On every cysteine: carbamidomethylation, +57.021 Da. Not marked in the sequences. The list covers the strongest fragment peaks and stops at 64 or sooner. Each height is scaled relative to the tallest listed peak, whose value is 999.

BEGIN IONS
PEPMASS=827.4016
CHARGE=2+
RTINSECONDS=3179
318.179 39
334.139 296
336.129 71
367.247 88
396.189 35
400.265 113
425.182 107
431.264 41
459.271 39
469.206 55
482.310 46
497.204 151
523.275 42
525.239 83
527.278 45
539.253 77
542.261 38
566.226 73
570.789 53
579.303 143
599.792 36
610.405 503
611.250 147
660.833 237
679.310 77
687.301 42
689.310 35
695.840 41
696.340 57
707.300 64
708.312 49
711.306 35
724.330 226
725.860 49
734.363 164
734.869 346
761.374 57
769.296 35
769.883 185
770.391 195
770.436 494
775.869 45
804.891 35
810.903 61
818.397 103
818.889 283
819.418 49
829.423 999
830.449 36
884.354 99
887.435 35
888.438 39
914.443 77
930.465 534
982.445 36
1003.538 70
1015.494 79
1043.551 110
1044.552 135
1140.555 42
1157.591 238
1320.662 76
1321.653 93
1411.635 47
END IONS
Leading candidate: DAFYNLCCPLRPK [0.90]; alternatively DAFYNLCCPIRPK [0.10]
Leucine and isoleucine cannot be told apart here.
Mods: only the fixed ones
Calculated mass: 1652.7803 Da
Mass error: +5.0 ppm
Intensity explained: 63%
Observed mass: 1652.789 Da
Fragment assignments for the first candidate:
y7 930.465
y5 610.405
y6 770.436
b3 334.139
prec-NH3 2+ 818.889
y9 1157.591
y10 2+ 660.833
b6 724.330
y12 2+ isotope 770.391
y12 2+ 769.883
y11 2+ 734.363
b4 497.204
b5 611.250
y9 2+ 579.303
y8 isotope 1044.552
y3 400.265
y8 1043.551
int FYN 425.182
prec-H2O 2+ 818.397
b7 884.354
int PLR 367.247
y10 1320.662
b6-NH3 707.300
a6 696.340
y12-NH3 2+ 761.374
a4 469.206
y9-NH3 2+ 570.789
y11-NH3 2+ 725.860
int CPLR 527.278
y9-NH3 1140.555

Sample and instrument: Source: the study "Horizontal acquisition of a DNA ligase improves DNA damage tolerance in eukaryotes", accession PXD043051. The analysed material came from Adineta vaga. Enzyme used for proteolysis: trypsin. Spectra from timsTOF Pro.